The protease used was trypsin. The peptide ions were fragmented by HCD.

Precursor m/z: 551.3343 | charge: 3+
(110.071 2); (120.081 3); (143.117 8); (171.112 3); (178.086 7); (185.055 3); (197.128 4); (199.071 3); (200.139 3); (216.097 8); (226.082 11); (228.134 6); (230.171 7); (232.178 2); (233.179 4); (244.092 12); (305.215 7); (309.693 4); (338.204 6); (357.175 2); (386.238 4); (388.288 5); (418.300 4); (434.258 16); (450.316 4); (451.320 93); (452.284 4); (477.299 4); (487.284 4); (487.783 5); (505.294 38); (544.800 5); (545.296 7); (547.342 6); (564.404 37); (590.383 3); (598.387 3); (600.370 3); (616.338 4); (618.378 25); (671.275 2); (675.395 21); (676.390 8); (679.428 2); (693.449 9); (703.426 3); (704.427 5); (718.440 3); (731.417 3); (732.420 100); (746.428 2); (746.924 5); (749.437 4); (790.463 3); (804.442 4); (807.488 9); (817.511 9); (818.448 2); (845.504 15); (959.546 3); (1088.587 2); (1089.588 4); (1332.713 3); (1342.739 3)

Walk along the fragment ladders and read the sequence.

For precursor m/z 551.3343 and charge 3+: neutral mass 1650.981 Da.

The y series is read from the C-terminus and starts from water plus a proton (19.018):
y1 451.320: +432.302 = K(+304.21)
y2 564.404: +113.084 = L/I
y3 693.449: +129.045 = E
y4 807.488: +114.039 = N
How far from the last y ion to MH+? 844.50 = a gap, not read here

b ions: N-terminus first, starting mass one proton (1.007):
b1 434.258: +433.251 = E with the terminal +304.21
b2 505.294: +71.036 = A
b3 618.378: +113.084 = L/I
b4 675.395: +57.017 = G
b5 732.420: +57.025 = G
b6 845.504: +113.084 = L/I
b7 959.546: +114.042 = N
b8 1088.587: +129.041 = E
How far from the last b ion to MH+ minus water? 545.39 = a gap (could be K(+304.21) + L/I, in either order)

Assigned peptide [+304.2071]-EALGGINELK[+304.2071], theoretical mass 1650.980 Da. The steps do not tell L from I, so the letters chosen there are not shown by the ladders.

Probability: 0.99
Fragment annotation:
internal LG-CO: 143.117
internal LG: 171.112
internal IN-CO: 200.139
internal NE-CO: 216.097
internal NE-H2O: 226.082
internal IN: 228.134
internal NE: 244.092
tag ion: 305.215
internal INE: 357.175
b1+: 434.258
y1+: 451.320
a2+: 477.299
b2-H2O+: 487.284
b2+: 505.294
y2+: 564.404
a3+: 590.383
b3-H2O+: 600.370
b3+: 618.378
b4+: 675.395
y3+: 693.449
a5+: 704.427
b5+: 732.420
y4-NH3+: 790.463
y4+: 807.488
a6+: 817.511
b6+: 845.504
b7+: 959.546
b8+: 1088.587